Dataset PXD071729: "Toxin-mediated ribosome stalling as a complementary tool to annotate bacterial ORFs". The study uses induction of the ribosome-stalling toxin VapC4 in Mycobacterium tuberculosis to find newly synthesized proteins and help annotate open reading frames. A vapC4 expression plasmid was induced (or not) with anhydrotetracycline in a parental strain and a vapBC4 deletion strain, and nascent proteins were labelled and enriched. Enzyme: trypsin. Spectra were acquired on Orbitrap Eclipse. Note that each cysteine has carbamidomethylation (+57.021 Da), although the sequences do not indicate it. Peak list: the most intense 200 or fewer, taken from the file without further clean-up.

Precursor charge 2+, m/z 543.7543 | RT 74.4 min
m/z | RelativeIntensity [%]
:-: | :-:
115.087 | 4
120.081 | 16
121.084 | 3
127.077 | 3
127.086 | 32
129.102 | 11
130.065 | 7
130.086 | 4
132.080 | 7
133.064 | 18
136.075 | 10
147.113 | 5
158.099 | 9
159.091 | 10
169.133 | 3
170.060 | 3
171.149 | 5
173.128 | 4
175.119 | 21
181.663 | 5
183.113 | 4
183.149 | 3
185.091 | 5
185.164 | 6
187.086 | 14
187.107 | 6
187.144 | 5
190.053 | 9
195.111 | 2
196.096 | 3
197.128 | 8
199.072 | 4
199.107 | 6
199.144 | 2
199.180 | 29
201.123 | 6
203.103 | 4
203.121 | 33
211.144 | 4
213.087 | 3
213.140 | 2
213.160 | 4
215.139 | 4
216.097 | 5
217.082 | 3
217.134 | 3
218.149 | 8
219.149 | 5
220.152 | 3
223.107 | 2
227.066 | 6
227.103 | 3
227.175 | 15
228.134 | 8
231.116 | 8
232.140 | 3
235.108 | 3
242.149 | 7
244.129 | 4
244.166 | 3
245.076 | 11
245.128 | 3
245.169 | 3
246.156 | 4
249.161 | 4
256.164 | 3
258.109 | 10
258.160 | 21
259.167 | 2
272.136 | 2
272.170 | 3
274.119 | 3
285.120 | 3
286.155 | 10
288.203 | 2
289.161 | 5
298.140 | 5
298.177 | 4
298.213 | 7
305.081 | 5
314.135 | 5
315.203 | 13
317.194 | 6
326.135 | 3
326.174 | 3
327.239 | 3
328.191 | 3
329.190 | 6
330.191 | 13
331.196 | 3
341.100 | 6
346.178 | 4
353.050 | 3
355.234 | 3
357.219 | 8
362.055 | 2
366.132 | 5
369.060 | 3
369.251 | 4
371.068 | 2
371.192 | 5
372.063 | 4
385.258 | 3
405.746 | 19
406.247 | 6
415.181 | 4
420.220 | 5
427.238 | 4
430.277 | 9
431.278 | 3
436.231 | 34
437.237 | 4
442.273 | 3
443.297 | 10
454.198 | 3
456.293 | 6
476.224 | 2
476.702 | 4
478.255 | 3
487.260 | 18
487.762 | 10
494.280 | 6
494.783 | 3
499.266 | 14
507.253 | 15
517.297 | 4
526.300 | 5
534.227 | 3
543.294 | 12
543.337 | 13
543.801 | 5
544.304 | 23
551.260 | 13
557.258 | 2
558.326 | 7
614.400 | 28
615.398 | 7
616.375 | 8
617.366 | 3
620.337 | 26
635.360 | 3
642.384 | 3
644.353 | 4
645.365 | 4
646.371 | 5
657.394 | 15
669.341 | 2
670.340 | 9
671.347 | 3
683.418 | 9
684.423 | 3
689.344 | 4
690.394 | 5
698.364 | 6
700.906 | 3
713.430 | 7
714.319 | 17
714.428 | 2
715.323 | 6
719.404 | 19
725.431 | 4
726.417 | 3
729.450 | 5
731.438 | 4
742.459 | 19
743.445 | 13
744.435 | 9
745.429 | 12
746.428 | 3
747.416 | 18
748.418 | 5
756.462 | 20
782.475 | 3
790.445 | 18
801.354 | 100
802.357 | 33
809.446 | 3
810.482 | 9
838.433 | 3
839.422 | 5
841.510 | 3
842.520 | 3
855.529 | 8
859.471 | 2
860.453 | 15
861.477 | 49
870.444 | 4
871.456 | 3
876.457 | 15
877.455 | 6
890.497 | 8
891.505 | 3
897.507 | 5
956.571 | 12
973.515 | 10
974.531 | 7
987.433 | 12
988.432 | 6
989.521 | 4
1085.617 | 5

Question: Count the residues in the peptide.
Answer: The peptide has 9 residues.

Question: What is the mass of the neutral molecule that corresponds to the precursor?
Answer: Computed: 1085.494 Da. Method: (m/z − 1.00728) × 2.

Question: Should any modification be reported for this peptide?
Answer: No, nothing to report.

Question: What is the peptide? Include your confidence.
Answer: {"VWSYDFGGR": "99%"}

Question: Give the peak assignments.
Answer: 801.354 y(7), 436.231 y(4), 802.357 y(7) M+1, 175.119 y(1), 258.160 a(2), 714.319 y(6), 120.081 F immonium, 551.260 y(5), 987.433 y(8), 286.155 b(2), 159.091 W immonium, 136.075 Y immonium, 988.432 y(8) M+1, 715.323 y(6) M+1, 289.161 y(3), 366.132 internal-SYD, 437.237 y(4) M+1, 534.227 y(5)-NH3, 232.140 y(2), 121.084 F immonium M+1, 272.136 y(3)-NH3
Probably co-isolated: MVLTTETVVVDKPAK (3+, m/z 544.31): 147.113 y(1), 218.149 y(2), 231.116 b(2), 315.203 y(3), 443.297 y(4), 558.326 y(5), 657.394 y(6), 756.462 y(7), 855.529 y(8), 1085.617 y(10)